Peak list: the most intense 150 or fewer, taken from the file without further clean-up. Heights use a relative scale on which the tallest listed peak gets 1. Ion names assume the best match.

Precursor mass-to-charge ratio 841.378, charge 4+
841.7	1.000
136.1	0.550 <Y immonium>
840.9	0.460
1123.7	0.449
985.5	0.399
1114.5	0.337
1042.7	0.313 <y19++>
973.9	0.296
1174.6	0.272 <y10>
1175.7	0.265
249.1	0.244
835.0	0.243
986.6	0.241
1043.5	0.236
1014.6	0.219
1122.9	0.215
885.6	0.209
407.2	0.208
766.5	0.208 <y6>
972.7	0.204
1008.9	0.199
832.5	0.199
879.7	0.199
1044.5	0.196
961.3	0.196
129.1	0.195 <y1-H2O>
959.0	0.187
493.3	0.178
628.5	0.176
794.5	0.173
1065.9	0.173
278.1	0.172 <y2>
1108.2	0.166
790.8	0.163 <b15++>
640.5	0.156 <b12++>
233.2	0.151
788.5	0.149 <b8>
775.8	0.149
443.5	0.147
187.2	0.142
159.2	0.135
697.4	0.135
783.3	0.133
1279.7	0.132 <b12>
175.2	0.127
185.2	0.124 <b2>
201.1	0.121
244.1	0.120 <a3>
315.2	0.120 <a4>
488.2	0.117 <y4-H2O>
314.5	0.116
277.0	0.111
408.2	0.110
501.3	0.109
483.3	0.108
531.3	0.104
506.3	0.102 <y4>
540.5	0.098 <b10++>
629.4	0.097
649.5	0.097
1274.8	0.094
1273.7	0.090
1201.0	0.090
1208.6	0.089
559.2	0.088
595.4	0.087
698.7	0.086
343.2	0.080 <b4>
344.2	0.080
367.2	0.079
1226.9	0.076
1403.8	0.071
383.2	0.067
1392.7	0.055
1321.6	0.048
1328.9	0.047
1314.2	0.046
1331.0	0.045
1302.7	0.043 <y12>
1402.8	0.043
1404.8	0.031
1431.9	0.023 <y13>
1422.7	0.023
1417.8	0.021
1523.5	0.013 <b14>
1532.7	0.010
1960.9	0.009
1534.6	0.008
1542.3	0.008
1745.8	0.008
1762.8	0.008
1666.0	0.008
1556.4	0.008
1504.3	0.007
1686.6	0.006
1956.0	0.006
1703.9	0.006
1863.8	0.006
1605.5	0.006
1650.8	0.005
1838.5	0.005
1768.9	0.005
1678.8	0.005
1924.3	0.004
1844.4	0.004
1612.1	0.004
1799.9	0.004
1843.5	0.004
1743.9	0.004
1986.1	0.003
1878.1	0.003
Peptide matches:
1) SPSAGKLM(ox)QYTVEDGDHVEAGSSYAEMEVMK - 90%
PTMs: oxidation on M8 | Formula: C141H220N36O53S3 | Share of listed intensity explained: 22% | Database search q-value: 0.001 | Taxon: Mus musculus | Order not shown by the fragments: S1-P2, S3-A4, G5-M8, Q9-Y10, T11-V12, E13-D14, D16-V18, A20-G21, S22-A25, E26-M27, E28-V29, M30-K31

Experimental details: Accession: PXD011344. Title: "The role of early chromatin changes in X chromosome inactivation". Source species: Mus musculus. The sample: strain: TX1072 female embryonic stem cell line or derived clone; material: embryonic stem cell nuclear extract; extract: anti-FLAG immunoprecipitation, on-bead digest. The enzyme used for digestion was trypsin. MS/MS on Orbitrap Fusion, fragmentation by HCD. Fragment tolerance: 0.5 m/z.